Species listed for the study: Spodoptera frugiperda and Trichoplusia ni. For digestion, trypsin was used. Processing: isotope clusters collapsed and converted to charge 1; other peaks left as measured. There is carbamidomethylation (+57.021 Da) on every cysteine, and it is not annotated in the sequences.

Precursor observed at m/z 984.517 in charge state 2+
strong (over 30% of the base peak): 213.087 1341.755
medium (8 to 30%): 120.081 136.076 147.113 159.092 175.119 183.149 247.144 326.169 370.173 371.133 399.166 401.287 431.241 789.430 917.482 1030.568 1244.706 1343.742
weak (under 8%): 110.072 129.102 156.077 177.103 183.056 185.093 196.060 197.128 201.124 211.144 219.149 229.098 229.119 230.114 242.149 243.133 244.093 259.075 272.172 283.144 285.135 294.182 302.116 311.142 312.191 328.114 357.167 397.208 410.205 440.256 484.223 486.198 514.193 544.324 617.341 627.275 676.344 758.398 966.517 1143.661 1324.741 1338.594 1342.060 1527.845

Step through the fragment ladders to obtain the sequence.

The 2+ precursor at m/z 984.517 corresponds to a neutral mass of 1967.019 Da.

y series, read from the C-terminus, starting from water plus a proton (19.018):
y1 175.119: +156.101 = R
y3 401.287: +226.168 = a gap consistent with L/I + L/I
y5 676.344: +275.057 = perhaps C(+57.02) + D (order unknown)
y6 789.430: +113.086 = L/I
y7 917.482: +128.052 = Q
y8 1030.568: +113.086 = L/I
y9 1143.661: +113.093 = L/I
y10 1244.706: +101.045 = T
y11 1341.755: +97.049 = P
y12 1527.845: +186.090 = W
MH+ exceeds the last y ion by 440.18, corresponding to an unread stretch

b ions, from the N-terminus, starting at a proton (1.007):
b2 229.119: +228.112 = perhaps D + L/I, or E + V, or M + P (order unknown)
b3 326.169: +97.050 = P
b5 627.275: +301.106 = perhaps D + W (order unknown)

Given the precursor mass, the b ion at 326.169 and the y ion at 1527.845 break bonds that are 115.02 apart: D

These steps get as far as [228.112]PDWPTLLQL[275.057][226.168]R, leaving the gaps open. L stands for leucine or isoleucine, which have the same mass.

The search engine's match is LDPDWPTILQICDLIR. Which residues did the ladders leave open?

LD weighs 228.111, for the gap of 228.112.
C[+57.0215]D weighs 275.058, for the gap of 275.057.
LI weighs 226.168, for the gap of 226.168.
The peptide's calculated mass is 1967.019 Da.

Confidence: secure, 99%
Interpreted peaks:
  175.119 y1
  401.287 y3
  676.344 y5
  789.430 y6
  917.482 y7
  1030.568 y8
  1143.661 y9
  1244.706 y10
  1341.755 y11
  1527.845 y12
  229.119 b2
  326.169 b3
  627.275 b5
  1324.741 y11-NH3
  201.124 a2
  185.093 int(DP-CO)
  213.087 int(DP)
  242.149 int(LQ)
  294.182 int(PTI-H2O)
  302.116 int(DW)
  312.191 int(PTI)
  328.114 int(DPD)
  399.166 int(PDW)
  514.193 int(DPDW)
  159.092 imm(W)